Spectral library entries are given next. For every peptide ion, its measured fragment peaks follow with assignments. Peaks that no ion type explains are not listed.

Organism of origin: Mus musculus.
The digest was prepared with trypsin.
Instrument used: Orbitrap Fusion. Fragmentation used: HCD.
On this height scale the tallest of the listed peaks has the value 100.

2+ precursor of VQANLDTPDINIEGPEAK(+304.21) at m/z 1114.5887
186.088 14 AN internal
200.103 5 QA internal
200.140 12 a2
211.108 12 b2-NH3
213.087 14 PD internal
217.083 6 DT internal
228.135 59 b2
282.146 8 b3-NH3
299.172 23 b3
305.216 9 intact tag
314.148 6 QAN internal
326.172 7 PDI internal
343.163 8 NLD internal
413.216 11 b4
414.199 8 ANLD internal
440.216 23 PDIN internal
451.321 49 y1
509.272 5 b5-NH3
522.359 38 y2
526.299 13 b5
553.299 12 PDINI internal
624.301 7 b6-NH3
651.405 6 y3
682.347 6 PDINIE internal
748.455 45 y4
805.477 100 y5
916.509 18 y6-H2O
934.519 59 y6
1047.601 15 y7
1161.650 23 y8
1486.814 26 y11
Probability correct: 99%

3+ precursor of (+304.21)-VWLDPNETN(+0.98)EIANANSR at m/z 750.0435
158.093 4 y1-NH3
175.119 9 y1
212.103 18 PN internal
213.087 11 DP internal
216.099 6 NE-CO internal
226.082 6 NE-H2O internal
244.094 6 NE internal
262.152 21 y2
305.216 13 intact tag
341.146 10 PNE internal
376.195 5 y3
376.290 9 a1
404.285 32 b1
447.234 7 y4
561.276 16 y5
590.366 29 b2
632.313 42 y6
703.449 22 b3
745.398 23 y7
818.476 100 b4
856.427 8 y8-H2O
874.441 20 y8
989.467 26 y9
1029.581 7 b6
1090.516 24 y10
1219.556 7 y11
Probability correct: 99%

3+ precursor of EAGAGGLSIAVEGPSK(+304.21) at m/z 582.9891
102.055 11 a1
143.118 9 GL-CO internal
155.082 17 GP internal
171.113 8 GL internal
173.092 13 a2
183.077 10 b2-H2O
183.113 7 LS-H2O internal
201.124 11 LS internal
229.119 10 VE internal
258.109 7 b3
260.675 8 y2-H2O^2
305.215 29 intact tag
311.136 10 b4-H2O
318.207 51 y3^2
346.717 9 y4^2
368.157 12 b5-H2O
425.179 31 b6-H2O
451.322 100 y1
520.343 8 y2-H2O
538.263 11 b7-H2O
538.354 87 y2
617.396 54 y3-H2O
625.296 26 b8-H2O
635.407 51 y3
643.306 10 b8
692.428 49 y4
738.376 8 b9-H2O
803.461 15 y5-H2O
821.470 15 y5
920.543 7 y6
Probability correct: 99%

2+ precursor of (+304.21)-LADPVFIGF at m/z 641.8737
120.081 65 immonium F
166.086 10 y1
171.112 6 IG internal
223.108 10 y2
305.216 4 intact tag
390.305 6 a1
418.299 12 b1
489.338 13 b2
604.364 100 b3
701.416 25 b4
772.488 12 a5
800.485 71 b5
919.561 7 a6
947.553 22 b6
Probability correct: 99%